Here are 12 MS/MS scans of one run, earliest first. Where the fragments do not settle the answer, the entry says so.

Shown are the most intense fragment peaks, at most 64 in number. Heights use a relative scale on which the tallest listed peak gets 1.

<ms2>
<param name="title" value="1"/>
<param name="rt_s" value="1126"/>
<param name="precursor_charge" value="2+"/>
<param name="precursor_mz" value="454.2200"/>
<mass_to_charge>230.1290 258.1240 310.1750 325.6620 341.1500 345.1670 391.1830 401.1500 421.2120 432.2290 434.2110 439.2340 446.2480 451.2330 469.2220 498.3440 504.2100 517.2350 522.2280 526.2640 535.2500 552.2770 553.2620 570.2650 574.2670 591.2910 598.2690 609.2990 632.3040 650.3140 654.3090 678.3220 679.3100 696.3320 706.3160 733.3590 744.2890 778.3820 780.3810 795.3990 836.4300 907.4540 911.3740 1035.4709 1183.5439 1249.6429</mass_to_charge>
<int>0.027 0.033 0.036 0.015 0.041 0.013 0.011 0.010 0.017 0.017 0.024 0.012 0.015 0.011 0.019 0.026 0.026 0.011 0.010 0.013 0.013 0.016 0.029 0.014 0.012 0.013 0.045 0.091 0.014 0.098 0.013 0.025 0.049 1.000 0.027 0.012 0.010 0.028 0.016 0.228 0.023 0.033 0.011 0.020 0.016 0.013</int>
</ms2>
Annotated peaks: none made
Sequence: unknown

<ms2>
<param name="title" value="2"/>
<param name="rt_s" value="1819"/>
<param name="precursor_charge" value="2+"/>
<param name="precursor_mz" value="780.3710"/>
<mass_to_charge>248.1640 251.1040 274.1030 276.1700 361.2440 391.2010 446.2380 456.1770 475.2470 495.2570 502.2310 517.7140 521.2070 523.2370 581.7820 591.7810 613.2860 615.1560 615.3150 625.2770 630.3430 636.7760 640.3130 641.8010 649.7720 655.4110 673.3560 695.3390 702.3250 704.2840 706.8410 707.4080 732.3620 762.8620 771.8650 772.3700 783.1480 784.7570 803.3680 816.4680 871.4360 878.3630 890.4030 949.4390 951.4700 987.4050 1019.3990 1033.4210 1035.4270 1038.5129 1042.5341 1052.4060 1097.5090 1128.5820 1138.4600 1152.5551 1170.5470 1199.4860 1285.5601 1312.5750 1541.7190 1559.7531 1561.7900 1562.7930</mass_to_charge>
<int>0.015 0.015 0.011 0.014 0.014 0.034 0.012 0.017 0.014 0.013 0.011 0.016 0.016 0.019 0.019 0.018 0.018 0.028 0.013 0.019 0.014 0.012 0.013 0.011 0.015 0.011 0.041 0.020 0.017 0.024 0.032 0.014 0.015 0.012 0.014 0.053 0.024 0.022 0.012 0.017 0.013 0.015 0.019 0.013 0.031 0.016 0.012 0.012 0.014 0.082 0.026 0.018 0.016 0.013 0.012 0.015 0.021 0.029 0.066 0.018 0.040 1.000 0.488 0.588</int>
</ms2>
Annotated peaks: [(248.1640, "y2"), (361.2440, "y3"), (951.4700, "y8"), (1038.5129, "y9"), (706.8410, "y12++"), (276.1700, "b2"), (391.2010, "b3"), (1199.4860, "b10"), (1312.5750, "b11"), (1035.4270, "b9-NH3"), (517.7140, "b9-H2O++"), (771.8650, "precursor-NH3++")]
Sequence: FKDMSNDDVFITK (55%)

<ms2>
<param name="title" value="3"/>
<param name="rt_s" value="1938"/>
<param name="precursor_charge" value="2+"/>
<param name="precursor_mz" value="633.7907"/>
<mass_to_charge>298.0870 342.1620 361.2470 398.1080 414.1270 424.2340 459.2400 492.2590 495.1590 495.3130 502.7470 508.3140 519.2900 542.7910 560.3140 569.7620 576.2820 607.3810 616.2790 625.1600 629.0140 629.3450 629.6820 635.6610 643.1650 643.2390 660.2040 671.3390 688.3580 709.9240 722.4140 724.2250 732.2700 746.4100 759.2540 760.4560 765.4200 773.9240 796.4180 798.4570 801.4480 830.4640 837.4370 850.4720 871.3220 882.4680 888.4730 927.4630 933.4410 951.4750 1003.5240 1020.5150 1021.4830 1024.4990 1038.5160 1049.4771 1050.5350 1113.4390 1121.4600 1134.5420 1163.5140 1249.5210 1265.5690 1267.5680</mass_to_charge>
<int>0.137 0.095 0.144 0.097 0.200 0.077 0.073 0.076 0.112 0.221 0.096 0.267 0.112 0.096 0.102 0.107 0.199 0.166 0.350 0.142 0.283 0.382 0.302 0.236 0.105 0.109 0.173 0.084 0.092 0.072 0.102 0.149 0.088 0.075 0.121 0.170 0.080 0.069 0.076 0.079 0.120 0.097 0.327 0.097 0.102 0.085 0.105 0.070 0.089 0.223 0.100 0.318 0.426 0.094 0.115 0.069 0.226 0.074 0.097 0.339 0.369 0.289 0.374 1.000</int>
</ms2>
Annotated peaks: [(361.2470, "y3"), (508.3140, "y4"), (607.3810, "y5"), (722.4140, "y6"), (837.4370, "y7"), (951.4750, "y8"), (1038.5160, "y9"), (660.2040, "b6"), (759.2540, "b7"), (1020.5150, "y9-H2O"), (1021.4830, "y9-NH3"), (576.2820, "y10-H2O++"), (298.0870, "b3-H2O"), (643.1650, "b6-NH3")]
Sequence: D(-h2o)MSNDDVFITK (70%); else DMS(-h2o)NDDVFITK (15%)
The site of the modification is ambiguous.

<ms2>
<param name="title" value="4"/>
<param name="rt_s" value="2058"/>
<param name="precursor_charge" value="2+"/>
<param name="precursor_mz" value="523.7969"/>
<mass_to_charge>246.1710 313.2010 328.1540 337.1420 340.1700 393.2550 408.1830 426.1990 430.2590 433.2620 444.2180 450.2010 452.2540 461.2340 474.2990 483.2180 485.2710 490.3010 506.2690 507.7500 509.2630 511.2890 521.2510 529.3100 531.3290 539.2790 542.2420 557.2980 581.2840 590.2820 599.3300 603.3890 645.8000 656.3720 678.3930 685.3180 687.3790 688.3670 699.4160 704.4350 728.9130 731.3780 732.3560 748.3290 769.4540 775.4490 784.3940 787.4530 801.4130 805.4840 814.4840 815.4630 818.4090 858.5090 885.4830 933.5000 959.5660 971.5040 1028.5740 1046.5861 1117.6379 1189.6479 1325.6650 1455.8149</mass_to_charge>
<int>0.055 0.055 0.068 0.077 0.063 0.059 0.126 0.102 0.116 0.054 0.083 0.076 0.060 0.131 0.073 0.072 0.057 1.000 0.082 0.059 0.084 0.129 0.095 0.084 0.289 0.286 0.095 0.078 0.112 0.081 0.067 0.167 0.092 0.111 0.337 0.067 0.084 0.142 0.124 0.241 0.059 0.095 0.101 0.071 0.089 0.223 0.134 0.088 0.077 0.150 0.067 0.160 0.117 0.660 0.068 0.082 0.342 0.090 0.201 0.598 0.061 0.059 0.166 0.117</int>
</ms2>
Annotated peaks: [(393.2550, "y3"), (490.3010, "y4"), (603.3890, "y5"), (704.4350, "y6"), (858.5090, "y8"), (959.5660, "y9"), (557.2980, "b6"), (801.4130, "b8"), (769.4540, "y7-H2O"), (426.1990, "b5-H2O"), (539.2790, "b6-H2O"), (1046.5861, "precursor")]
Sequence: STAT(-h2o)TIPFVK (35%); else ST(-h2o)ATTIPFVK (30%); else S(-h2o)TATTIPFVK (10%)
The site of the modification is ambiguous.

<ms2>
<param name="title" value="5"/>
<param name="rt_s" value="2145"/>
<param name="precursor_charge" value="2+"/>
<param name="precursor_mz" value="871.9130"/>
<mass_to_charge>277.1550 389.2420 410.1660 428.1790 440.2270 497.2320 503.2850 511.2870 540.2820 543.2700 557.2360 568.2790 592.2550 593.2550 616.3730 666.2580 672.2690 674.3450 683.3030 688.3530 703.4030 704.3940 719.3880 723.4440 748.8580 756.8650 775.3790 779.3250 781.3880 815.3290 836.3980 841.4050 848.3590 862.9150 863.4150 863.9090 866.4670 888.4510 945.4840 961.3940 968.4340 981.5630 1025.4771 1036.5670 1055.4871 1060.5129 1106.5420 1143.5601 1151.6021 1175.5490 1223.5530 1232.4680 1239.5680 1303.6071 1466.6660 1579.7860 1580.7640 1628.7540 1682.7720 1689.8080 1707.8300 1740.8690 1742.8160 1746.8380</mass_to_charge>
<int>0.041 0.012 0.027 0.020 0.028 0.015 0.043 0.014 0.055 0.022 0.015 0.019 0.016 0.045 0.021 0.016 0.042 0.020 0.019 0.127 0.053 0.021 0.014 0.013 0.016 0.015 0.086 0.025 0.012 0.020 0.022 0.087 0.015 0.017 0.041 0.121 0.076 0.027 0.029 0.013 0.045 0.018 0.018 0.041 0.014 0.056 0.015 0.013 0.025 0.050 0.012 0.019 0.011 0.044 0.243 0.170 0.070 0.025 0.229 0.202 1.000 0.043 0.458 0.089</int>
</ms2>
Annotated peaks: [(389.2420, "y3"), (688.3530, "y6"), (775.3790, "y7"), (888.4510, "y8"), (945.4840, "y9"), (1060.5129, "y10"), (1175.5490, "y11"), (1303.6071, "y13"), (1466.6660, "y14"), (277.1550, "b2"), (497.2320, "b4"), (568.2790, "b5"), (683.3030, "b6"), (968.4340, "b9"), (1055.4871, "b10"), (1239.5680, "b12"), (781.3880, "y15-H2O++"), (540.2820, "a5"), (862.9150, "precursor-H2O++"), (1742.8160, "precursor")]
Sequence: YLYGADN(deam)GLSPSDIEK (99%)
Matched intensity: 32%; Bonds covered: 11 of 15; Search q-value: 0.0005; Residues whose order the peaks leave open: Y1-L2, P11-S12, I14-K16

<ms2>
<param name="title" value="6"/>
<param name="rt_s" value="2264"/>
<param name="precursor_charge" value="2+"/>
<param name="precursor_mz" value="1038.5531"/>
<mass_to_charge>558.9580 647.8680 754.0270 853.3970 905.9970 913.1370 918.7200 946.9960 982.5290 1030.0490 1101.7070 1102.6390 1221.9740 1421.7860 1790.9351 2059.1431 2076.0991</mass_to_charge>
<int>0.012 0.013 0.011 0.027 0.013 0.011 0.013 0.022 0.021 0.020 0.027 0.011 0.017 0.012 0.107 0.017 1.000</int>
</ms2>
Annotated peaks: [(853.3970, "y7"), (1790.9351, "y17"), (1030.0490, "precursor-NH3++"), (2076.0991, "precursor")]
Sequence: LATPSVGGTINIVTK(cam)SSDMK (30%)

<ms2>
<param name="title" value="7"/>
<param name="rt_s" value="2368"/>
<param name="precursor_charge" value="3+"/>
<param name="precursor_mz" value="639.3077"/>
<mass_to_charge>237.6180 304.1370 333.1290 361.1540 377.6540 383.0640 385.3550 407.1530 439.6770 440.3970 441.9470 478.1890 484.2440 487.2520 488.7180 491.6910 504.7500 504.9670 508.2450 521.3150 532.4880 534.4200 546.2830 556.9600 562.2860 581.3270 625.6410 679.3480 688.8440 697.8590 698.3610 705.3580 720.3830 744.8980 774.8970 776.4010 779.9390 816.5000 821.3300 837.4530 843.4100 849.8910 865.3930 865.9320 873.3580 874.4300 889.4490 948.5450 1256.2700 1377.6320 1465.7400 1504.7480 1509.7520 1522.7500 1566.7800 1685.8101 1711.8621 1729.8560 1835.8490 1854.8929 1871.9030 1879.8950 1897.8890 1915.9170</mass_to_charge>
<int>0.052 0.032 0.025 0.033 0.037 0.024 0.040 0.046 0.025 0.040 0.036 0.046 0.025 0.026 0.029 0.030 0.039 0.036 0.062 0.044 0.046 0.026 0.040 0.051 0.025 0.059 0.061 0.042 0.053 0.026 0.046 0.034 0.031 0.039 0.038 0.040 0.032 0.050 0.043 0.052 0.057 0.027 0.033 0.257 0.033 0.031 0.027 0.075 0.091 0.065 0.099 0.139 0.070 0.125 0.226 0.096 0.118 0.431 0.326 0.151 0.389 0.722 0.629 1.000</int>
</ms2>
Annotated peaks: [(948.5450, "y9"), (1509.7520, "y14"), (1566.7800, "y15"), (1729.8560, "y16"), (407.1530, "b4"), (478.1890, "b5"), (816.5000, "y7-H2O"), (774.8970, "y15-H2O++")]
Sequence: GEYGAVETHGGSLLQFVK with an aluminium ion in place of three protons (+23.958 Da) (unlocalised) (40%)

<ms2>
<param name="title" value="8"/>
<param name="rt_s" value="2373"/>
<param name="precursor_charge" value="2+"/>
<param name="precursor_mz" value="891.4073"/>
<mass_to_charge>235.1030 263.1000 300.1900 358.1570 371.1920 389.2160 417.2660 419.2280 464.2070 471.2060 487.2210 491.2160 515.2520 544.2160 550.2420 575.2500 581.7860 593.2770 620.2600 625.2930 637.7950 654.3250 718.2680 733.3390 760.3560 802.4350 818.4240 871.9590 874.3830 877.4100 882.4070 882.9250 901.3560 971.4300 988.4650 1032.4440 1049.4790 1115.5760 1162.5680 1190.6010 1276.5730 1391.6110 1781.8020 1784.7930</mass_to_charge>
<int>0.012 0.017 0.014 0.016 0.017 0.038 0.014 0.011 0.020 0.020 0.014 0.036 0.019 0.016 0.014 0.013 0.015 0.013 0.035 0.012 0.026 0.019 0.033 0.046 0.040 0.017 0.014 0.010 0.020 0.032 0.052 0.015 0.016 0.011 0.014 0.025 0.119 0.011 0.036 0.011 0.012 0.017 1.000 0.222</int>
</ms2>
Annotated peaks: [(419.2280, "y4"), (877.4100, "y8"), (1049.4790, "y10"), (1162.5680, "y11"), (581.7860, "y11++"), (760.3560, "y14++"), (263.1000, "b2"), (491.2160, "b4"), (620.2600, "b5"), (733.3390, "b6"), (1276.5730, "b11"), (1032.4440, "y10-NH3"), (637.7950, "y12-NH3++"), (882.4070, "precursor-H2O++"), (1781.8020, "precursor")]
Sequence: DFLDEIGDSHFSSNAK (90%)
Matched intensity: 69%; Bonds covered: 7 of 15; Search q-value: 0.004; Residues whose order the peaks leave open: D1-F2, L3-D4, G7-D8, S9-F11, S13-K16

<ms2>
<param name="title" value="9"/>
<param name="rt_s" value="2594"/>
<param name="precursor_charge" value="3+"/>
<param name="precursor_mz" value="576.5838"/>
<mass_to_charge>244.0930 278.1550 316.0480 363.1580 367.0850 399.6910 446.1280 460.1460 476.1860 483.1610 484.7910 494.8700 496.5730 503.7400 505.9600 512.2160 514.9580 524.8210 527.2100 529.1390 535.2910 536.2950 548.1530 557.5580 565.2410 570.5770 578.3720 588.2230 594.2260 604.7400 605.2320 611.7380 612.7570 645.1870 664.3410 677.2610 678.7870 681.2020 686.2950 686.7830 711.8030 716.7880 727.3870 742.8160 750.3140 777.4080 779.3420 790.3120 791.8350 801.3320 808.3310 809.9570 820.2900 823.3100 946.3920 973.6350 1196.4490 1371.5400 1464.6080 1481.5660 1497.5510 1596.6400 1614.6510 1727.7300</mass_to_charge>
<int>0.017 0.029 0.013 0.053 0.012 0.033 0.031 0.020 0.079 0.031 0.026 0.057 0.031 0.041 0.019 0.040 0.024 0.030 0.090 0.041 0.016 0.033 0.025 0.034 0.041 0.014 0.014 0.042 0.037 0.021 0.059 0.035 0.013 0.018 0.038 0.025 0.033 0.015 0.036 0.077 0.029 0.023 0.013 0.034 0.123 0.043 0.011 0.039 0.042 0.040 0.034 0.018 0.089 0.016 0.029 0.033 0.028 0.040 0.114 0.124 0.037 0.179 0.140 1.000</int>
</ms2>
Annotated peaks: [(278.1550, "y2"), (535.2910, "y4"), (664.3410, "y5"), (777.4080, "y6"), (612.7570, "y9++"), (1371.5400, "y10"), (686.2950, "y10++"), (750.3140, "y11++"), (1614.6510, "y12"), (820.2900, "b6"), (1596.6400, "y12-H2O"), (716.7880, "b11-H2O++"), (570.5770, "precursor-H2O+++"), (1727.7300, "precursor")]
Sequence: IDQFYDMIEKEMK plus a calcium ion in place of two protons (+37.947 Da), site not determined (90%)

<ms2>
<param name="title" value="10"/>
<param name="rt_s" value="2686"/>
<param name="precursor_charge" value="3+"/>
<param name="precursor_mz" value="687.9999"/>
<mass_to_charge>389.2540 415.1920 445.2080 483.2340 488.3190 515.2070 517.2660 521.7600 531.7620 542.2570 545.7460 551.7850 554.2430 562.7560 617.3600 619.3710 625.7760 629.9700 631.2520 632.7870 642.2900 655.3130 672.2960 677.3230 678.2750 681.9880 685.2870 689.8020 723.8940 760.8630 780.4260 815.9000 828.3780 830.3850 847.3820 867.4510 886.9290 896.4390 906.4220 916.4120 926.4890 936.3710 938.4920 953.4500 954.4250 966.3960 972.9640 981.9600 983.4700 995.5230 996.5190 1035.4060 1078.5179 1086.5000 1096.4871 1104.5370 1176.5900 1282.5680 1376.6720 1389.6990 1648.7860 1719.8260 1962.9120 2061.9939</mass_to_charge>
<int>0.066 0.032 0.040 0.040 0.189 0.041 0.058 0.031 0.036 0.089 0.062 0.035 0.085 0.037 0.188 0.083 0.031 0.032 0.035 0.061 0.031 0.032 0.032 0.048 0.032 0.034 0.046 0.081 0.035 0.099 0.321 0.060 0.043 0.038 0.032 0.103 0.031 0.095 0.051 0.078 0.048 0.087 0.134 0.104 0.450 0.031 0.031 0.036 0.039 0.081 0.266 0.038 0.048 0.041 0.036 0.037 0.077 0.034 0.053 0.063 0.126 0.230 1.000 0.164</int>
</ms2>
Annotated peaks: none made
Sequence: not identified

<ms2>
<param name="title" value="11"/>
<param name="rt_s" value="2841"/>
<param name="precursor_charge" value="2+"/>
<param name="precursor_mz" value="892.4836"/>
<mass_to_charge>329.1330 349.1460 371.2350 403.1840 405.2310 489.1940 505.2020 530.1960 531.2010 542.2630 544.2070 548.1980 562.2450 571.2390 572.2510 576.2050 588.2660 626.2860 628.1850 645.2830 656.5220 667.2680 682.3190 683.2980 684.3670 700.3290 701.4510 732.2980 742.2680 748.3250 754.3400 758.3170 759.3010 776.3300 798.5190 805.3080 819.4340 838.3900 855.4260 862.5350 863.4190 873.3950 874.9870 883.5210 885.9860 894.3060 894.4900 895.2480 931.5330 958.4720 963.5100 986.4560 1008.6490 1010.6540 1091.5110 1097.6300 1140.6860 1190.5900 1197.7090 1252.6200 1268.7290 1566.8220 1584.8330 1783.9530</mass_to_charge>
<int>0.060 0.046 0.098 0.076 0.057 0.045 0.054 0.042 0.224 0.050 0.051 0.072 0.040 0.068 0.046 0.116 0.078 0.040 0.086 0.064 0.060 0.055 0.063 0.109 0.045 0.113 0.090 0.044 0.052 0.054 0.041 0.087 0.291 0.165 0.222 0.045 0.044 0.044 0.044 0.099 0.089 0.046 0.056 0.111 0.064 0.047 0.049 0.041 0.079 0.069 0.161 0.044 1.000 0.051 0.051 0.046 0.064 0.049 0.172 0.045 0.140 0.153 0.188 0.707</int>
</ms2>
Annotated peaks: [(701.4510, "y7"), (798.5190, "y8"), (1008.6490, "y10"), (403.1840, "b4"), (588.2660, "b6"), (645.2830, "b7"), (776.3300, "b8"), (986.4560, "b10"), (1566.8220, "y16-NH3"), (571.2390, "b6-NH3"), (758.3170, "b8-H2O"), (759.3010, "b8-NH3"), (958.4720, "a10")]
Sequence: TVSDNAGMPLPGVSVLVK (90%)
Matched intensity: 36%; Bonds covered: 6 of 17; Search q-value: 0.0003; Residues whose order the peaks leave open: T1-D4, N5-A6, P9-L10, G12-K18

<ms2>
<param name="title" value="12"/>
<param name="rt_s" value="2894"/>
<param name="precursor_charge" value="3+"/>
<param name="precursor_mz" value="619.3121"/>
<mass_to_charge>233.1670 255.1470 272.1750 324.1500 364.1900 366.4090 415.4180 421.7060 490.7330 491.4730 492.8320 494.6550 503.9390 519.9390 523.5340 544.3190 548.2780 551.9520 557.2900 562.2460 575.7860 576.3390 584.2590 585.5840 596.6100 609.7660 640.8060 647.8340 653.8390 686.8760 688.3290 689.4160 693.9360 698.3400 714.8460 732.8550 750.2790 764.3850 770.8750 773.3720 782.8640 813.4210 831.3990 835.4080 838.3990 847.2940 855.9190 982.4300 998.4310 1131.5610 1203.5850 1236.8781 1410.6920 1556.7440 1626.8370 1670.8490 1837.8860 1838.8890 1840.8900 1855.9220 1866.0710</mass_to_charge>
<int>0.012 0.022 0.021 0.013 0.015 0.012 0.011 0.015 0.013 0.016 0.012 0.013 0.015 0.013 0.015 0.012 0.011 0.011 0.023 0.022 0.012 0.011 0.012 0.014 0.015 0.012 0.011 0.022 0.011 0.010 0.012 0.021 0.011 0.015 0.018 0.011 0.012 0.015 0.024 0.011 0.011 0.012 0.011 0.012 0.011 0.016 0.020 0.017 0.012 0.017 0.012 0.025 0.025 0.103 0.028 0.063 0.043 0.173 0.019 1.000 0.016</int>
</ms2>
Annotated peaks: [(576.3390, "y5"), (689.4160, "y6"), (421.7060, "y7++"), (647.8340, "y11++"), (1556.7440, "y13"), (584.2590, "b9++"), (640.8060, "b10++"), (782.8640, "b13-NH3++"), (272.1750, "a2"), (1855.9220, "precursor")]
Sequence: WLFDNKPLDISLTQK and a calcium ion in place of two protons (+37.947 Da), position not fixed by the fragments (40%)

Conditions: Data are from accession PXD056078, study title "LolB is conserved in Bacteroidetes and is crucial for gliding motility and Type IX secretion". organism=Flavobacterium johnsoniae. The proteins underwent trypsin digestion. MS/MS acquired on timsTOF Pro.